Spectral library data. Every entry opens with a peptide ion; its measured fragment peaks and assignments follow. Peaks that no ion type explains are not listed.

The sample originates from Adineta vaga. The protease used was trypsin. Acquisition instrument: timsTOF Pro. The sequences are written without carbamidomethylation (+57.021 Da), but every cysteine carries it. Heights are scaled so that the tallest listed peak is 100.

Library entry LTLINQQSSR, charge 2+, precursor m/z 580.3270
310.213 13 b3-H2O
328.223 3 b3
349.184 6 y3
413.314 2 a4
416.718 2 y7^2
441.307 2 b4
460.217 1 y4-NH3
464.749 1 y8-NH3^2
477.242 15 y4
555.349 1 b5
587.291 1 y5-H2O
588.274 4 y5-NH3
605.301 19 y5
702.320 10 y6-NH3
719.342 100 y6
815.403 8 y7-NH3
832.426 53 y7
928.483 1 y8-NH3
945.509 48 y8
1046.555 13 y9
Confidence in the match: 99%

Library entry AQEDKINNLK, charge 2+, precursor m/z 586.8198
329.147 3 b3
488.284 8 y4
505.255 4 b9-NH3^2
542.788 8 y9-NH3^2
578.309 3 precursor-NH3^2
601.365 7 y5
667.334 3 b6-H2O
685.346 7 b6
729.462 19 y6
799.395 4 b7
827.467 3 y7-NH3
844.486 16 y7
913.440 16 b8
955.514 12 y8-H2O
973.533 41 y8
1101.588 11 y9
1172.630 100 precursor
Confidence in the match: 99%

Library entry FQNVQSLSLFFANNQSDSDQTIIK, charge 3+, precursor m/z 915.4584
260.197 10 y2
276.133 13 b2
373.281 11 y3
390.178 32 b3
461.252 14 a4
474.330 15 y4
489.248 36 b4
602.388 17 y5
617.304 50 b5
686.326 13 b6-H2O
704.337 28 b6
717.349 16 y13^2
717.416 18 y6
799.405 19 b7-H2O
804.450 33 y7
817.423 49 b7
886.440 30 b8-H2O
904.450 41 b8
919.469 48 y8
999.524 42 b9-H2O
1006.505 100 y9
1017.536 56 b9
1117.533 11 y10-NH3
1134.569 24 y10
1146.589 13 b10-H2O
1164.606 85 b10
1248.608 42 y11
1311.674 37 b11
1345.623 28 y12-NH3
1362.653 52 y12
1382.719 33 b12
1416.668 25 y13-NH3
1433.688 39 y13
1580.759 61 y14
1610.802 17 b14
1727.829 46 y15
1910.917 20 y17-NH3
1927.948 29 y17
2111.036 18 y19-NH3
2128.053 16 y19
2239.085 24 y20-NH3
2256.116 19 y20
2452.208 15 y22-NH3
Confidence in the match: 99%